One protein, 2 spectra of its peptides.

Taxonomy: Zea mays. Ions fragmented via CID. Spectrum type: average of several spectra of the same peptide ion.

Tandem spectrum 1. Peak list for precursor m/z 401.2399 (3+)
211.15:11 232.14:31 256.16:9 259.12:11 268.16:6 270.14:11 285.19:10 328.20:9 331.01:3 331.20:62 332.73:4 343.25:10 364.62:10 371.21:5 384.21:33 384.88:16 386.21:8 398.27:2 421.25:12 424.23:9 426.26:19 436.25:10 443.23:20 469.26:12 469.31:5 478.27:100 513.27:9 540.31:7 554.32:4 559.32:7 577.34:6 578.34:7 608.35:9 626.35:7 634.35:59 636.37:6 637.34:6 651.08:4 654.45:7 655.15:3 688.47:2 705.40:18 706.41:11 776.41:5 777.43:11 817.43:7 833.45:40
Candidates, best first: {"ALALGAAGVFVGR": 0.99}
Fragment matches: y2 232.14, b3 256.16, y3 331.20, a5 398.27, b5 426.26, y4 478.27, y5 577.34, y6 634.35, y7 705.40, b9-18 706.41, y8 776.41, y9 833.45

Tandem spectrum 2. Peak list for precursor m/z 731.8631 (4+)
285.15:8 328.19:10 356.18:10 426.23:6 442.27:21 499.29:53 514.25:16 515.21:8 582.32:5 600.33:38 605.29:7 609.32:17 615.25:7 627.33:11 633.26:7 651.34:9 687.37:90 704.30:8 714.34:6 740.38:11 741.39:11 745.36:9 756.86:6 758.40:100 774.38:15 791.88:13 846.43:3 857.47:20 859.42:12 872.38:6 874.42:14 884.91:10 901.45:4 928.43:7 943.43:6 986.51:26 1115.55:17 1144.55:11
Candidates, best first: {"AAAAAGTIM[Oxidation]TLSSW[Oxidation]ATSSVEEVASTGPGIR": 0.99}
Fragment matches: b4 285.15, y3-17 328.19, b5 356.18, y4 442.27, y5 499.29, b7 514.25, y6-18 582.32, y6 600.33, b8-18 609.32, b8 627.33, y7 687.37, y15(2+) 745.36, y8 758.40, b9 774.38, y9 857.47, y10 986.51, y11 1115.55, b13-18 1144.55

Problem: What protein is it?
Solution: Glycolate oxidase 1 (GO1, A0A3L6E0R4).

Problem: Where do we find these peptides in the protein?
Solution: AAAAAGTIMTLSSWATSSVEEVASTGPGIR (96-125), ALALGAAGVFVGR (298-310).

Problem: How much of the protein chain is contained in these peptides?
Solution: The coverage comes to 43 of 369 residues, or 12%.